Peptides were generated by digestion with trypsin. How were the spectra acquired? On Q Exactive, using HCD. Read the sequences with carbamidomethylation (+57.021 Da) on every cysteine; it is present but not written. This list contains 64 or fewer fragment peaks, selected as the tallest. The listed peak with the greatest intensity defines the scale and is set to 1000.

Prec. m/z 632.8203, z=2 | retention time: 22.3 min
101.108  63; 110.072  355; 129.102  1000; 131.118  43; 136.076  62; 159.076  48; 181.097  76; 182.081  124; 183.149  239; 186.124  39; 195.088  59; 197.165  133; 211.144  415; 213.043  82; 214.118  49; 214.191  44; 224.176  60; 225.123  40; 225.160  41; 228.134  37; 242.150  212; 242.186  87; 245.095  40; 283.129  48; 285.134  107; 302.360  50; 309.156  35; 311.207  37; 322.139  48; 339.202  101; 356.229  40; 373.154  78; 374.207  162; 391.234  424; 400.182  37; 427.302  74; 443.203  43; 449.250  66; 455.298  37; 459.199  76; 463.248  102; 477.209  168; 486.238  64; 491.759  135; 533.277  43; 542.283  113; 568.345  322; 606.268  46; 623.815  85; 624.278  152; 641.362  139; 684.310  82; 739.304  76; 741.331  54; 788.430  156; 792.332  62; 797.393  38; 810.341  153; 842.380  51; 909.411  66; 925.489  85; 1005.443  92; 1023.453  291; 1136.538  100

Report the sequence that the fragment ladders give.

The 2+ precursor at m/z 632.8203 corresponds to a neutral mass of 1263.626 Da.

The y series is read from the C-terminus and starts from water plus a proton (19.018):
y1 182.081: +163.063 = Y
y2 283.129: +101.048 = T
y4 477.209: +194.080 = perhaps G + H (order unknown)
y5 624.278: +147.069 = F
y6 739.304: +115.026 = D
y7 810.341: +71.037 = A
y8 909.411: +99.070 = V
y9 1023.453: +114.042 = N
y10 1136.538: +113.085 = L/I
Step from the last y ion to MH+: 128.10 = K

Here is the b series, read from the N-terminus and starting from a proton (1.007):
b2 242.186: +241.179 = perhaps K + L/I (order unknown)
b3 356.229: +114.043 = N
b4 455.298: +99.069 = V
b ion 641.362: +186.064 = perhaps W, or A + D, or E + G (order unknown)
b ion 788.430: +147.068 = F
b ion 925.489: +137.059 = H
Beyond the last b ion, up to the whole peptide (MH+, less water): 321.13 = residues left unassigned

Joining the ladders at b 925.489 and y 283.129: 57.02 = G

The matched peptide is KINVADFHGTY, calculated mass 1263.625 Da. The mass differences alone cannot distinguish L from I.

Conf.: very strong
Peak labels:
101.108 → a1
110.072 → Imm-H
136.076 → Imm-Y
159.076 → int(GT)
182.081 → y1
186.124 → int(NV-CO)
195.088 → int(HG)
214.118 → int(NV)
214.191 → a2
224.176 → b2-H2O
225.160 → b2-NH3
228.134 → int(IN)
242.186 → b2
283.129 → y2
285.134 → int(FH)
322.139 → y3-H2O
339.202 → b3-NH3
356.229 → b3
400.182 → int(NVAD)
427.302 → a4
443.203 → int(FHGT)
455.298 → b4
459.199 → y4-H2O
463.248 → b8^2
477.209 → y4
491.759 → b9^2
533.277 → b10-H2O^2
542.283 → b10^2
606.268 → y5-H2O
623.815 → p-H2O^2
624.278 → y5
641.362 → b6
739.304 → y6
788.430 → b7
792.332 → y7-H2O
810.341 → y7
909.411 → y8
925.489 → b8
1005.443 → y9-H2O
1023.453 → y9
1136.538 → y10